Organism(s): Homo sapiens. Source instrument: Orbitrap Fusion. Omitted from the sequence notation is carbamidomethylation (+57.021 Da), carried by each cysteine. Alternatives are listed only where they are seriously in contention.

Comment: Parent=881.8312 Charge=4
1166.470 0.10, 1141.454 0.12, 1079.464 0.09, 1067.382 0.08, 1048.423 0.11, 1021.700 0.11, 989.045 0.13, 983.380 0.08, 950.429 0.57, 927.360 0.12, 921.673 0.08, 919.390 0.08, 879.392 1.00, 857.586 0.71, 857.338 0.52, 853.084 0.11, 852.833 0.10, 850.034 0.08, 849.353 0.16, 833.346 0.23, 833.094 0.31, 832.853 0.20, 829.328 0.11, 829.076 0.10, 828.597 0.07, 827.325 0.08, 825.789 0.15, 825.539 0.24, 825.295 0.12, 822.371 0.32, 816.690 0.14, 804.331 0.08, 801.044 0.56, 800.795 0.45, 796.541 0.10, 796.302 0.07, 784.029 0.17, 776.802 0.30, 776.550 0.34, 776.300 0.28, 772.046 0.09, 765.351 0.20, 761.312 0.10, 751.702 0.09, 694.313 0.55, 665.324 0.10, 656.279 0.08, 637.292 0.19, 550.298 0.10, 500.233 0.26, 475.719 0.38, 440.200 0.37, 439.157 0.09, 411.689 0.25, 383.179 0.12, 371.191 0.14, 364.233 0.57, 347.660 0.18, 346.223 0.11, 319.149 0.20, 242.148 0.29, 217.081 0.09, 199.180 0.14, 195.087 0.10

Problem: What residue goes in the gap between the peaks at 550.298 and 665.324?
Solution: The step is 115.026; aspartate (D) has residue mass 115.027 and matches it.

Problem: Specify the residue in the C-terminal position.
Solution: Arginine, i.e. R.

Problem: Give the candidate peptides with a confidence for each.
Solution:
1. LIHGEDS[Phospho]DS[Phospho]EGEEEGR[Label:13C(6)15N(4)]GSSGCSEAGGAGHEEGR[Label:13C(6)15N(4)] (confidence 0.85)

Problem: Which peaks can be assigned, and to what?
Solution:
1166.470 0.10 unassigned, 1141.454 0.12 y23++, 1079.464 0.09 y11, 1067.382 0.08 unassigned, 1048.423 0.11 y21++, 1021.700 0.11 unassigned, 989.045 0.13 unassigned, 983.380 0.08 unassigned, 950.429 0.57 y10, 927.360 0.12 unassigned, 921.673 0.08 unassigned, 919.390 0.08 y19++, 879.392 1.00 y9, 857.586 0.71 precursor-H3PO4++++ 13C, 857.338 0.52 precursor-H3PO4++++, 853.084 0.11 unassigned, 852.833 0.10 unassigned, 850.034 0.08 unassigned, 849.353 0.16 unassigned, 833.346 0.23 unassigned, 833.094 0.31 unassigned, 832.853 0.20 unassigned, 829.328 0.11 unassigned, 829.076 0.10 unassigned, 828.597 0.07 unassigned, 827.325 0.08 unassigned, 825.789 0.15 y31++++ 13C2, 825.539 0.24 y31++++ 13C, 825.295 0.12 y31++++, 822.371 0.32 y8, 816.690 0.14 unassigned, 804.331 0.08 y24+++, 801.044 0.56 unassigned, 800.795 0.45 unassigned, 796.541 0.10 unassigned, 796.302 0.07 unassigned, 784.029 0.17 unassigned, 776.802 0.30 unassigned, 776.550 0.34 unassigned, 776.300 0.28 unassigned, 772.046 0.09 unassigned, 765.351 0.20 y7, 761.312 0.10 y23+++, 751.702 0.09 unassigned, 694.313 0.55 y6, 665.324 0.10 b6, 656.279 0.08 y20+++, 637.292 0.19 y5, 550.298 0.10 b5, 500.233 0.26 y4, 475.719 0.38 y10++, 440.200 0.37 y9++, 439.157 0.09 int. HGED, 411.689 0.25 y8++, 383.179 0.12 y7++, 371.191 0.14 y3, 364.233 0.57 b3, 347.660 0.18 y6++, 346.223 0.11 b3-H2O, 319.149 0.20 y5++, 242.148 0.29 y2, 217.081 0.09 int. SE, 199.180 0.14 a2, 195.087 0.10 int. HG